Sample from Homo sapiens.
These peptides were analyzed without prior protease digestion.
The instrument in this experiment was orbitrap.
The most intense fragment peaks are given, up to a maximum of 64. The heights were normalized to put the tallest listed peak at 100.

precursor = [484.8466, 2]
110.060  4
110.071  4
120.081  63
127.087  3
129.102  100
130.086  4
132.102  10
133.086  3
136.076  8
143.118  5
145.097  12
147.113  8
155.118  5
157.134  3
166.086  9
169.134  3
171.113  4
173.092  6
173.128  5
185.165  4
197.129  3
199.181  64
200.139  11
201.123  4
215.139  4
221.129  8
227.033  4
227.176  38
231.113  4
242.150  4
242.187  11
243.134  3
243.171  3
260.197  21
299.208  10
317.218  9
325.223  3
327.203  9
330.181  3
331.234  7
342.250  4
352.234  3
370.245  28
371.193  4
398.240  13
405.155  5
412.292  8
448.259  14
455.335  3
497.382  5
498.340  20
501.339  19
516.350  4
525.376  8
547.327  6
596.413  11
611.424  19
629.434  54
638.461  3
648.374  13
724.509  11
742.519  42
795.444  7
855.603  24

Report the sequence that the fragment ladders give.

Precursor m/z 484.8466, charge 2+, neutral mass 967.679 Da.

For the y series, read from the C-terminus and start from water plus a proton (19.018):
y1 132.102: +113.084 = L/I
y2 260.197: +128.095 = K
y3 331.234: +71.037 = A
y5 501.339: +170.105 = possibly A + V, or G + L/I (order not shown)
y6 629.434: +128.095 = K
y7 742.519: +113.085 = L/I
y8 855.603: +113.084 = L/I
Step from the final y ion to the whole peptide (MH+): 113.08 = L/I

Take a proton (1.007) as the start and read the b series from the N-terminus:
b2 227.176: +226.169 = maybe L/I + L/I
b? 525.376: +298.200 = a gap (residues unknown)
b? 638.461: +113.085 = L/I
Step from the final b ion to the whole peptide (MH+ - H2O): 312.21 = maybe R + R

Across the two ladders, b 525.376 to the complement of y 501.339: 57.02 = G

The matched sequence, ILIKGLAKL, has a theoretical mass of 967.679 Da. These steps cannot tell L from I.

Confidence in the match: 99%
Explained peaks:
  199.18 a2
  629.43 y6
  742.52 y7
  227.18 b2
  370.25 internal KGLA
  855.60 y8
  260.20 y2
  501.34 y5
  242.19 y2-H2O
  299.21 internal IKG
  132.10 y1
  525.38 b5
  412.29 internal LIKG
  331.23 y3
  497.38 a5
  242.15 internal GLA
  638.46 b6
  243.17 y2-NH3